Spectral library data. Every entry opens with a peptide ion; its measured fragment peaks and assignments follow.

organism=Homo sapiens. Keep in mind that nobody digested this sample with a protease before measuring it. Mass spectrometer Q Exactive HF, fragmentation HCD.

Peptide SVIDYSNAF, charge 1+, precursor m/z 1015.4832
72.082(111) "immonium V"
81.035(59)
84.082(101)
86.098(450) "immonium L/I"
87.057(89) "immonium N"
100.216(45)
120.082(53) "immonium F"
124.632(44)
126.056(46)
127.040(50)
129.103(138)
136.077(489) "immonium Y"
138.056(326)
152.057(58)
158.094(64)
159.114(313) "a2"
166.088(79) "y1"
168.067(206)
186.078(108)
186.089(160)
187.110(999) "b2"
201.125(77)
202.084(184)
204.089(237)
213.162(68)
214.684(58)
214.693(47)
214.702(48)
229.120(253)
233.094(44)
237.125(116) "y2"
243.090(674)
251.105(243)
255.111(59) "internal SNA-H2O"
265.071(128)
273.122(290) "internal SNA"
274.094(82)
277.157(82)
279.100(256)
300.195(181) "b3"
302.113(200)
305.152(151)
325.116(43)
325.151(46)
328.189(112) "internal VID"
332.164(48)
335.138(45)
337.154(48)
348.122(241) "internal DYS-H2O"
351.169(56) "y3"
352.165(79)
365.149(117) "internal YSN"
366.109(54)
366.131(230) "internal DYS"
370.175(79)
375.170(128)
392.184(147) "internal IDY"
397.212(259) "b4-H2O"
403.164(63)
408.192(50)
415.223(607) "b4"
417.143(56)
418.238(86)
419.195(64)
421.174(143) "y4-NH3"
424.185(54)
435.155(96)
436.187(211) "internal YSNA"
438.202(60) "y4"
447.190(272)
461.207(145)
462.166(98)
465.200(77)
479.216(115) "internal IDYS"
491.254(51) "internal VIDY"
511.286(46)
516.215(81)
531.266(48)
532.282(55)
533.203(55)
533.263(90)
534.185(83)
534.224(102)
548.240(70)
549.963(45)
550.290(134) "a5"
551.214(396)
560.278(97) "b5-H2O"
578.287(126) "b5"
584.241(70) "y5-NH3"
592.932(47)
601.269(52) "y5"
620.295(47)
664.300(98)
665.319(55) "b6"
687.418(48)
719.302(91)
850.399(113) "b8"
885.528(63)
979.698(54)
Chance of being right: 0.99